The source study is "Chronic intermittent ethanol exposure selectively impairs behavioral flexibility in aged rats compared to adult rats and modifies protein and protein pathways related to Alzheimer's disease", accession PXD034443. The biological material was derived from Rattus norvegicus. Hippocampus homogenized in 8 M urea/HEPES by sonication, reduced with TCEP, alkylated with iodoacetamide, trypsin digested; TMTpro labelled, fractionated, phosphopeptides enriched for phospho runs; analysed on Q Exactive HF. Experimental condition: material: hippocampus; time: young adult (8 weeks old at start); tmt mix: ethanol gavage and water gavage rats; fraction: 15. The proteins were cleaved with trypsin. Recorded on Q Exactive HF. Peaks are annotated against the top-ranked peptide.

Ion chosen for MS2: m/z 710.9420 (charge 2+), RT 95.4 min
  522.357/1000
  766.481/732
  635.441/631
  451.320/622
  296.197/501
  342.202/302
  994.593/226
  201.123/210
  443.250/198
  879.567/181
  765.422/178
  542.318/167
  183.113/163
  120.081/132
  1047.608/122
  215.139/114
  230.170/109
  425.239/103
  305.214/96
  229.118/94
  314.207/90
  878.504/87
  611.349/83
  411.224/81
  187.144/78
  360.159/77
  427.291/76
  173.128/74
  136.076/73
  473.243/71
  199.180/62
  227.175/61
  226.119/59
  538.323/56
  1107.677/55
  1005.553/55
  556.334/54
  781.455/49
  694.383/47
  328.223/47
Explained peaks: 451.320 is y1; 522.357 is y2; 635.441 is y3; 766.481 is y4; 879.567 is y5; 994.593 is y6; 1107.677 is y7; 201.123 is b2; 314.207 is b3; 427.291 is b4; 542.318 is b5; 183.113 is b2-H2O; 296.197 is b3-H2O; 173.128 is a2; 187.144 is TL-CO internal; 199.180 is LL-CO internal; 215.139 is TL internal; 227.175 is LL internal; 229.118 is LD internal; 328.223 is TLL internal; 342.202 is LLD internal; 360.159 is DIM internal; 443.250 is TLLD internal; 473.243 is LDIM internal; 305.214 is intact tag
Peptide call: VTLLDIMIAK[TMTpro]
Chance of being right: 99%
PTMs: a TMTpro tag on K10
Chemical formula: C59[13C]7H118N12[15N]2O17S
Bond coverage: 8 of 9
From protein: Ataxin-10 (Atxn10, Q9ER24)
Precursor neutral mass: 1419.869 Da
Order not fixed by the main ion series: V1-T2